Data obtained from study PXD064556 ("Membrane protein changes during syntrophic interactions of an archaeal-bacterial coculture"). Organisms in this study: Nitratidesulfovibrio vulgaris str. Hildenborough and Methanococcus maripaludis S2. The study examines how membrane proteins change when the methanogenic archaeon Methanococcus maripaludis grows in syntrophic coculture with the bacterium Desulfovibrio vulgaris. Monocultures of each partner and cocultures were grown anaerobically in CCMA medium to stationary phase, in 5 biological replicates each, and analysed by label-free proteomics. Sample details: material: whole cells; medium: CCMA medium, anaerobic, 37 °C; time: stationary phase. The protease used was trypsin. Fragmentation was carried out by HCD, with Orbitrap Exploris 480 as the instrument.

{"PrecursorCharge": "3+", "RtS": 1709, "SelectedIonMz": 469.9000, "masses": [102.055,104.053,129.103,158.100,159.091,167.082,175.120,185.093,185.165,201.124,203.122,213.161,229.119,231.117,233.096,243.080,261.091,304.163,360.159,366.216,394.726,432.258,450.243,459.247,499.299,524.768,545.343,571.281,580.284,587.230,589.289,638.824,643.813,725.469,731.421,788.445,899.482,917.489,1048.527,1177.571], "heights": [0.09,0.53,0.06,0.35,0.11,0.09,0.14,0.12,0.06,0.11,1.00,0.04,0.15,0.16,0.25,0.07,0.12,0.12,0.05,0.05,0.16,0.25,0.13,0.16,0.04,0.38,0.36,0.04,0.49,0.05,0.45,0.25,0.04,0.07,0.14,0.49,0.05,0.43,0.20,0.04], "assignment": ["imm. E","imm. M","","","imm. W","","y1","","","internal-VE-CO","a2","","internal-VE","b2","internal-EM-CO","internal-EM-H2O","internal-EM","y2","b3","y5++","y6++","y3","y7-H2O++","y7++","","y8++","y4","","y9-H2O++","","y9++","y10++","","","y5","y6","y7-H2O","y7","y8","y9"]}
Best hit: MVEMEGWLKER (confidence 99%)
PTMs: none; Formula: C61H98N16O18S2; Calculated mass: 1406.6686 Da; Backbone bonds with an ion: 10 of 10; Source protein: Amino acid ABC transporter, periplasmic amino acid-binding protein (DVU_0675, Q72EA3); Neutral mass: 1406.678 Da; Residues whose order the peaks leave open: none